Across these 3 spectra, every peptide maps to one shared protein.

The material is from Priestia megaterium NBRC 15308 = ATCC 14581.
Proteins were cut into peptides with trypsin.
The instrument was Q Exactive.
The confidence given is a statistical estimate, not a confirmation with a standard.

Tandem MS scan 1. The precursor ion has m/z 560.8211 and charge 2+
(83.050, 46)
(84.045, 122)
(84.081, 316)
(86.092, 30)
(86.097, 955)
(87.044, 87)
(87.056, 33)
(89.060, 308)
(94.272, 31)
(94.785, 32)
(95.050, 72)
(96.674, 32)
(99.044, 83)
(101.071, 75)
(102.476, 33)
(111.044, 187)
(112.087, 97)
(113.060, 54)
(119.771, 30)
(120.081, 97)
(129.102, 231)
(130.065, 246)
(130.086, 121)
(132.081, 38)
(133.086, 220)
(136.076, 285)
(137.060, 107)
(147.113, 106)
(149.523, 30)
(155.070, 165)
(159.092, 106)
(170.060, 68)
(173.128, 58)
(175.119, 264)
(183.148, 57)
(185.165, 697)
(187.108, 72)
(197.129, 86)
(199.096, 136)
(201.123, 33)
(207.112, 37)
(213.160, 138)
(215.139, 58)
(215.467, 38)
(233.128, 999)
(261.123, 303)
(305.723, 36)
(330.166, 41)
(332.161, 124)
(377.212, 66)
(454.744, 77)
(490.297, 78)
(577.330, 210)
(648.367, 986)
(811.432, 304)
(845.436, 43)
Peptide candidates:
#1 VLPYASITTR (prob. 0.99)
Assignments: immonium L/I at 86.097; immonium R-NH3 at 112.087; immonium Y at 136.076; int(SI-CO) at 173.128; y1 at 175.119; a2 at 185.165; int(IT-H2O) at 197.129; int(SI) at 201.123; b2 at 213.160; int(IT) at 215.139; int(PY-CO) at 233.128; int(PY) at 261.123; int(PYA) at 332.161; y3 at 377.212; y8 2+ at 454.744; y4 at 490.297; y5 at 577.330; y6 at 648.367; y7 at 811.432

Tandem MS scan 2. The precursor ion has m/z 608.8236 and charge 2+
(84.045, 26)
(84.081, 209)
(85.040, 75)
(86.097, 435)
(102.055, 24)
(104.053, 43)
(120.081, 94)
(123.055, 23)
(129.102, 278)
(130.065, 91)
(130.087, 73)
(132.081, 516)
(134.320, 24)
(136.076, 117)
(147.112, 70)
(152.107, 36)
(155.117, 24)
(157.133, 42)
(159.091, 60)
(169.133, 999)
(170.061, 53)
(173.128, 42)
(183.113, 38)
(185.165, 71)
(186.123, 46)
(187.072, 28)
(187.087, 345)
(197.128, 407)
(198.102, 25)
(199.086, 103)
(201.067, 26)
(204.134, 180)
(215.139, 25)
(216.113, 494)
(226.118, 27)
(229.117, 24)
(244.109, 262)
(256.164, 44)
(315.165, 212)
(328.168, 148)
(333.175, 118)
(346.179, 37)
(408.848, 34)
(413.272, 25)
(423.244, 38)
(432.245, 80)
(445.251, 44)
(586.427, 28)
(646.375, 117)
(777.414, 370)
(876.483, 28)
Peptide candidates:
#1 GWPVMTLVEGK (prob. 0.98)
Assignments: immonium E-H2O at 84.045; immonium K-NH3 at 84.081; immonium L/I at 86.097; immonium E at 102.055; immonium M at 104.053; y1-H2O at 129.102; y1-NH3 at 130.087; y1 at 147.112; immonium W at 159.091; y2-H2O at 186.123; y2 at 204.134; a2 at 216.113; b2 at 244.109; y3-H2O at 315.165; int(PVM) at 328.168; y3 at 333.175; int(MTL) at 346.179; y4 at 432.245; y6 at 646.375; y7 at 777.414; y8 at 876.483

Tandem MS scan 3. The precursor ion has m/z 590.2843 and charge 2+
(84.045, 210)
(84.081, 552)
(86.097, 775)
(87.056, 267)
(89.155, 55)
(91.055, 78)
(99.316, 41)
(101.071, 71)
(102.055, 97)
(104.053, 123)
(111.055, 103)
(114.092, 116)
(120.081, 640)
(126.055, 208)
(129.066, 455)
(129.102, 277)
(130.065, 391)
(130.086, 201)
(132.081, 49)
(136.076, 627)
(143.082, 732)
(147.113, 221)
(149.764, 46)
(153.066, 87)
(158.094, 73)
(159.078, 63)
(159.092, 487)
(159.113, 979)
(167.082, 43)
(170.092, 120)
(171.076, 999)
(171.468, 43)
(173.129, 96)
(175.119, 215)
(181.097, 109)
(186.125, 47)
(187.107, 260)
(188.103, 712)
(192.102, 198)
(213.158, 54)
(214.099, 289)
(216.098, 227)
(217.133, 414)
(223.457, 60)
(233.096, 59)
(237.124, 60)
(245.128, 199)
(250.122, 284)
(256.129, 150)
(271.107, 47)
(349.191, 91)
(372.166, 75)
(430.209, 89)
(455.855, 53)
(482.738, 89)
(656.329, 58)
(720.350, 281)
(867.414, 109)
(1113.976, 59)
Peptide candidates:
#1 NTPFANWVCK (prob. 0.99)
Assignments: immonium K-NH3 at 84.081; a1 at 87.056; immonium F at 120.081; y1-H2O at 129.102; y1-NH3 at 130.086; y1 at 147.113; immonium W at 159.092; a2 at 188.103; b2 at 216.098; y2-NH3 at 233.096; y2 at 250.122; y3 at 349.191; int(ANW) at 372.166; int(PFAN) at 430.209; y8 2+ at 482.738; y6 at 720.350; y7 at 867.414

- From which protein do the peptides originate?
  Dihydroorotase (pyrC, A0A0B6AN95).

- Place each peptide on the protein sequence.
  VLPYASITTR (118-127), NTPFANWVCK (397-406), GWPVMTLVEGK (407-417).

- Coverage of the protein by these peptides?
  7% of the sequence (31 out of 429 residues).